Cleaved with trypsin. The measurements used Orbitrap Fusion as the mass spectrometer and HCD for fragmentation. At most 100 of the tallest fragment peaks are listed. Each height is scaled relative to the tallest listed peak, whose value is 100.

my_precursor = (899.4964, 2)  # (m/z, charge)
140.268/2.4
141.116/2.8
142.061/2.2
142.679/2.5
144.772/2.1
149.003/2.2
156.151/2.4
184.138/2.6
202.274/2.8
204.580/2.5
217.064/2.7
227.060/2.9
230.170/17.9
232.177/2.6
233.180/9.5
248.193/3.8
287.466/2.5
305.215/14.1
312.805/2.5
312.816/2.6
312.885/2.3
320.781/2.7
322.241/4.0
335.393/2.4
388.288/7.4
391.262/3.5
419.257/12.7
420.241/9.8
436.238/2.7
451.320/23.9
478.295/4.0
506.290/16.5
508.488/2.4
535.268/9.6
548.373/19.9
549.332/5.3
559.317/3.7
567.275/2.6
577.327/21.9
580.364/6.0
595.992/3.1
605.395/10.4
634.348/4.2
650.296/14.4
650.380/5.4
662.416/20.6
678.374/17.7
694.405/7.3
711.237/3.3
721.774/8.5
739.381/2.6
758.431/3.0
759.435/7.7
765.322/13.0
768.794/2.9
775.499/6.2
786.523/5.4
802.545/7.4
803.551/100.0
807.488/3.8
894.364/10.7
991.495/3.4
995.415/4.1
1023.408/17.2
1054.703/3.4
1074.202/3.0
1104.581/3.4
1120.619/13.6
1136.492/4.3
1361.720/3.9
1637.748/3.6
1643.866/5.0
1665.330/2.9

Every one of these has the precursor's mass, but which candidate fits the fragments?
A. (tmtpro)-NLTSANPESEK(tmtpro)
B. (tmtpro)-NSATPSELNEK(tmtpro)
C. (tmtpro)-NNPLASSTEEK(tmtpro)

Choose B, (tmtpro)-NSATPSELNEK(tmtpro).

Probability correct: 0.99
Fragment assignments: 451.320 [y1]; 580.364 [y2]; 694.405 [y3]; 807.488 [y4]; 1120.619 [y7]; 419.257 [b1]; 506.290 [b2]; 577.327 [b3]; 678.374 [b4]; 991.495 [b7]; 1104.581 [b8]; 1361.720 [y10-H2O]; 559.317 [b3-H2O]; 391.262 [a1]; 478.295 [a2]; 549.332 [a3]; 650.380 [a4]; 305.215 [whole tag]
Likely interfering peptide: (tmtpro)-DDDDEEIGGPK(tmtpro), charge 2, m/z 899.45; its peaks: 535.268 [b2]; 548.373 [y2]; 605.395 [y3]; 650.296 [b3]; 662.416 [y4]; 765.322 [b4]; 775.499 [y5]; 894.364 [b5]; 1023.408 [b6]; 1136.492 [b7]